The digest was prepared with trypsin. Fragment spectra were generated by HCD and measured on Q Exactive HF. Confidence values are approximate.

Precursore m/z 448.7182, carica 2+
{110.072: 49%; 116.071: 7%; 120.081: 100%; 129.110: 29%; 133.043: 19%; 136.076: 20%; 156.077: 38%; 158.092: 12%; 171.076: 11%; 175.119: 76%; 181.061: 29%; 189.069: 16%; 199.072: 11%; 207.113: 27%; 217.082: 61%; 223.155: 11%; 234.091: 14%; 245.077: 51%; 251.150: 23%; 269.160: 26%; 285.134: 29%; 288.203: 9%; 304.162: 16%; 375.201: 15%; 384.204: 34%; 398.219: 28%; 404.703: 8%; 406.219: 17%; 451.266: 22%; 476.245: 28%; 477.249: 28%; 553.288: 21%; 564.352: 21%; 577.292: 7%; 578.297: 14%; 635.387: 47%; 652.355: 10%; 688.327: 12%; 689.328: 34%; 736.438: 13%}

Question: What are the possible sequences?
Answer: DEVFHIH [99%]

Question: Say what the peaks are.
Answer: 110.072 -> immonium H, 120.081 -> immonium F, 156.077 -> y1, 217.082 -> a2, 245.077 -> b2, 251.150 -> y2-18, 269.160 -> y2, 384.204 -> int. VFH, 398.219 -> int. FHI, 406.219 -> y3, 553.288 -> y4, 652.355 -> y5

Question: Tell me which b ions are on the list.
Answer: b2.

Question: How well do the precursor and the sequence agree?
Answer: The calculated m/z is 448.7167, so the error is +3.4 ppm.